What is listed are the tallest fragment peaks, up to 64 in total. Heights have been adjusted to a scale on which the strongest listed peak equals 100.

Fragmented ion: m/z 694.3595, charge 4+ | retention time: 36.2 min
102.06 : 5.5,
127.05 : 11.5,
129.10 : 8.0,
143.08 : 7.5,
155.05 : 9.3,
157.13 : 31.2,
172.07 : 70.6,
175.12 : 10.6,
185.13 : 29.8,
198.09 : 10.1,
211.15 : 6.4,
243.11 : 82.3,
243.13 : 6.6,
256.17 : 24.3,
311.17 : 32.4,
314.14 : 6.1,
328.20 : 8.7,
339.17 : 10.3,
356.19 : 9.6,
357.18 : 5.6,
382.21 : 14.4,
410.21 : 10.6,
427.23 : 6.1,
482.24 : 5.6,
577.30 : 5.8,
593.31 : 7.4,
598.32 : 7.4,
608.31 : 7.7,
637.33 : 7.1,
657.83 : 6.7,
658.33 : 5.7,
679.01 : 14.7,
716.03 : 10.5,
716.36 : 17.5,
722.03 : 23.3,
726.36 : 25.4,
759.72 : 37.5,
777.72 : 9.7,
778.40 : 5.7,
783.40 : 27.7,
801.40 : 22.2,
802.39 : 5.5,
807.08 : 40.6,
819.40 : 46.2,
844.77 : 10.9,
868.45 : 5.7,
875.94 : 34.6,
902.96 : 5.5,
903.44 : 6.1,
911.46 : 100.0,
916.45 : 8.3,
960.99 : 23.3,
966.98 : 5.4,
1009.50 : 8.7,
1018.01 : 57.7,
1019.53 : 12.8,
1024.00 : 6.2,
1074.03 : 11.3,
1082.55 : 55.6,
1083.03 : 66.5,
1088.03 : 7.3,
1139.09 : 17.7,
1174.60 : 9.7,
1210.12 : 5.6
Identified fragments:
175.12  y1+
577.30  y5+
801.40  y7+
593.31  y10++
657.83  y11++
726.36  y12++
819.40  y13++
875.94  y14++
911.46  y15++
960.99  y16++
1018.01  y17++
679.01  y17+++
1082.55  y18++
722.03  y18+++
1139.09  y19++
759.72  y19+++
1174.60  y20++
783.40  y20+++
1210.12  y21++
807.08  y21+++
844.77  y22+++
868.45  y23+++
172.07  b2+
243.11  b3+
356.19  b4+
427.23  b5+
902.96  y15-NH3++
1009.50  y17-NH3++
1074.03  y18-NH3++
155.05  b2-NH3+
339.17  b4-NH3+
410.21  b5-NH3+
328.20  a4+
143.08  int AA
157.13  int AL-CO
185.13  int AL
243.13  int LE
256.17  int ALA
357.18  int LEN
102.06  imm(E)
Leading candidate: GNALAALENVALWHERDISHSSVER (confident, 99%)
Elemental formula: C119H188N38O39; Error: +7.0 ppm; Backbone bonds with an ion: 17 of 24; Source protein: Adenylosuccinate lyase (SAMN02745219_02436, A0A1M6IVM6); Observed mass: 2773.409 Da

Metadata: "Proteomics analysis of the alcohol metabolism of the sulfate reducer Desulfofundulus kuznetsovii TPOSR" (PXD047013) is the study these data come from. In terms of species, the sample is from Desulfofundulus sp. TPOSR. Cell pellets sonicated in Tris-HCl, reduced (DTT), denatured (urea), alkylated (acrylamide), protein aggregation capture on magnetic beads, trypsin digestion, C8 cleanup; nanoLC C18 50 min gradient, Orbitrap Exploris 480 MS/MS, label-free quantification. Conditions of this sample: strain: TPOSR (DSM 110707); genome: GCF_011393055.1; material: cells; treatment: lactate (20 mM) as electron donor; time: mid-exponential phase. The digesting enzyme was trypsin. Fragment spectra were generated by HCD and measured on Orbitrap Exploris 480.